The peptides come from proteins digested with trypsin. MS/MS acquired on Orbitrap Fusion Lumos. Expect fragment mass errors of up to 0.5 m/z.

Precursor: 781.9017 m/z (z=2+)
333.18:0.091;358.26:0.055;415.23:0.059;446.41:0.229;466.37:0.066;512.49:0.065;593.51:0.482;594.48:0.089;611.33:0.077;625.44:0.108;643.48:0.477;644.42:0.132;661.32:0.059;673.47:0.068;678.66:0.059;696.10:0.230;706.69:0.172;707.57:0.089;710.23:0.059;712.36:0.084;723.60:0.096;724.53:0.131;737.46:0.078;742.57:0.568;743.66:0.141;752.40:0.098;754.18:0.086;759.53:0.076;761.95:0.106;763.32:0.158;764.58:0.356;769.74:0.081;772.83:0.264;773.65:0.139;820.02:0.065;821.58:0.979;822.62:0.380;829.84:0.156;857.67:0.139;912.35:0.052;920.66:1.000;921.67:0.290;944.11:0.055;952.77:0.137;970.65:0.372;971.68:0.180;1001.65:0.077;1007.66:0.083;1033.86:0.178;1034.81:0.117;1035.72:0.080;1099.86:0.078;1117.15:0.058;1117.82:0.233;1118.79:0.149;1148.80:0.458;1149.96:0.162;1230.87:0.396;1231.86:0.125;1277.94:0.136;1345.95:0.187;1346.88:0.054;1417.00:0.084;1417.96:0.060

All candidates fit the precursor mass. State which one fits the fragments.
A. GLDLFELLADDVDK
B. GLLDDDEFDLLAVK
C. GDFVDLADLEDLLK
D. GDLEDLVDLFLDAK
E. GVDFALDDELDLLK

D fits best. Matches (b and y ions) = 2 for A, 1 for B, 2 for C, 19 for D and 1 for E.

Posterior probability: 99%
Assigned peaks:
415.23 b4
446.41 y4
512.49 b5-H2O
593.51 y5
594.48 y5 iso1
625.44 b6-H2O
643.48 b6
644.42 b6 iso1
696.10 y12²⁺
706.69 y6
707.57 y6 iso1
724.53 b7-H2O
742.57 b7
743.66 b7 iso1
821.58 y7
822.62 y7 iso1
857.67 b8
920.66 y8
921.67 y8 iso1
970.65 b9
971.68 b9 iso1
1033.86 y9
1034.81 y9 iso1
1099.86 b10-H2O
1117.82 b10
1118.79 b10 iso1
1148.80 y10
1149.96 y10 iso1
1230.87 b11
1231.86 b11 iso1
1277.94 y11
1345.95 b12
1346.88 b12 iso1
1417.00 b13
1417.96 b13 iso1